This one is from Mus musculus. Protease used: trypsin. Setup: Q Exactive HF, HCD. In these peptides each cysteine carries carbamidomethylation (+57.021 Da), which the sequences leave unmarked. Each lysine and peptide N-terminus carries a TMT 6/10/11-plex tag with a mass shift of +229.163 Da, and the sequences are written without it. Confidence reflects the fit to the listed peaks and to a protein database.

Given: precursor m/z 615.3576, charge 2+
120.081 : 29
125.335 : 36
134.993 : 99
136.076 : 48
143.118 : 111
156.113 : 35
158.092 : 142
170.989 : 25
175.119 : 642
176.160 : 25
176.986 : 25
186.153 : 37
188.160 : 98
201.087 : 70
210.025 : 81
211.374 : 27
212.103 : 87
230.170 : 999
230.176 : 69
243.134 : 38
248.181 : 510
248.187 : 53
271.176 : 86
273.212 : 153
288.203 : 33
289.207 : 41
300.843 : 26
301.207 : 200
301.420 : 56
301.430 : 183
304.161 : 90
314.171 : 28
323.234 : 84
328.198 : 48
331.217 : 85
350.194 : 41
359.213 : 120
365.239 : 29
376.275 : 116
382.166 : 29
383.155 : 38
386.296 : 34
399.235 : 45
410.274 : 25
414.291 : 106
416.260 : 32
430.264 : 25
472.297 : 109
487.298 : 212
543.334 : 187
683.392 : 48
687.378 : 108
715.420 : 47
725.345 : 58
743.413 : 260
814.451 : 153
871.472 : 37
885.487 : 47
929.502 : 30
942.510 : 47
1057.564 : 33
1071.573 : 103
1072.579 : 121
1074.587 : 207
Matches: {"ALEAEAAGLR": "99%"}
Formula: C50[13C]4H93N14[15N]O17
Monoisotopic mass: 1228.6978 Da
Mass error: +2.3 ppm
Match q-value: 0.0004
Taxon: Mus musculus
Order taken from the database: A4-E5
Assignments:
120.081 : 29 ?
125.335 : 36 ?
134.993 : 99 ?
136.076 : 48 ?
143.118 : 111 ?
156.113 : 35 ?
158.092 : 142 y1-NH3
170.989 : 25 ?
175.119 : 642 y1
176.160 : 25 ?
176.986 : 25 ?
186.153 : 37 ?
188.160 : 98 ?
201.087 : 70 ?
210.025 : 81 ?
211.374 : 27 ?
212.103 : 87 ?
230.170 : 999 whole tag
230.176 : 69 ?
243.134 : 38 ?
248.181 : 510 ?
248.187 : 53 ?
271.176 : 86 y2-NH3
273.212 : 153 a1
288.203 : 33 y2
289.207 : 41 ?
300.843 : 26 ?
301.207 : 200 b1
301.420 : 56 ?
301.430 : 183 ?
304.161 : 90 ?
314.171 : 28 int(LEA)
323.234 : 84 ?
328.198 : 48 y3-NH3
331.217 : 85 ?
350.194 : 41 ?
359.213 : 120 ?
365.239 : 29 ?
376.275 : 116 ?
382.166 : 29 ?
383.155 : 38 ?
386.296 : 34 a2
399.235 : 45 y4-NH3
410.274 : 25 ?
414.291 : 106 b2
416.260 : 32 y4
430.264 : 25 ?
472.297 : 109 ?
487.298 : 212 y5
543.334 : 187 b3
683.392 : 48 ?
687.378 : 108 y7
715.420 : 47 a5
725.345 : 58 ?
743.413 : 260 b5
814.451 : 153 b6
871.472 : 37 ?
885.487 : 47 b7
929.502 : 30 y9
942.510 : 47 b8
1057.564 : 33 ?
1071.573 : 103 ?
1072.579 : 121 ?
1074.587 : 207 ?